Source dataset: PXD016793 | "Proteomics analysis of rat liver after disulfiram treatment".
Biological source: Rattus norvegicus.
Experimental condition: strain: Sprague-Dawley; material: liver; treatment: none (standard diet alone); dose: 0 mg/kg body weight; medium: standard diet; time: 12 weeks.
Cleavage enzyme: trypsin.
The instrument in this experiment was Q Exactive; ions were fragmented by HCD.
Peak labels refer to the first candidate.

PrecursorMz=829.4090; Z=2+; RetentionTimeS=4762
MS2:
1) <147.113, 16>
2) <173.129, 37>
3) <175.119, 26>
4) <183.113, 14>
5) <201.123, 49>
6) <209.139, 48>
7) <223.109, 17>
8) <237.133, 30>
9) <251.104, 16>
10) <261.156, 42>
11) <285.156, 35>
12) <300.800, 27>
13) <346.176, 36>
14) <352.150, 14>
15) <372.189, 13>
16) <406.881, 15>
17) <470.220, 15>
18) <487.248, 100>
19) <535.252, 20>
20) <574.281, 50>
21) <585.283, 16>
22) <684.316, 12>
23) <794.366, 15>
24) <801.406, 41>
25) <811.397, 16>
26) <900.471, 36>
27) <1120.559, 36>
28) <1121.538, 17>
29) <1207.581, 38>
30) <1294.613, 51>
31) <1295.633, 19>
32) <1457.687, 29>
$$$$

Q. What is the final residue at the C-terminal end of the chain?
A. Lysine, i.e. K.

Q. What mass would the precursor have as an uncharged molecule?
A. First m/z − 1.00728, then × 2: 1656.803 Da.

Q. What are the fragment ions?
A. 147.113: y1; 261.156: y2; 487.248: y4; 574.281: y5; 801.406: y7; 900.471: y8; 1120.559: y10; 1207.581: y11; 1294.613: y12; 1457.687: y13; 201.123: b2; 372.189: y3-H2O; 470.220: y4-NH3; 183.113: b2-H2O; 346.176: b3-H2O; 173.129: a2; 223.109: int YS-CO; 251.104: int YS; 352.150: int TYS

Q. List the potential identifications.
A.
#1 VTYSSGYVNLSPENK [99%]

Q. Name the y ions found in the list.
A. y1, y2, y4, y5, y7, y8, y10, y11, y12 and y13.

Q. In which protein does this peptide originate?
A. Complement C5 (C5, P08650), residues 64 to 78.

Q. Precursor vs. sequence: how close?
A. Calculation gives m/z 829.4070, hence an error of +2.4 ppm.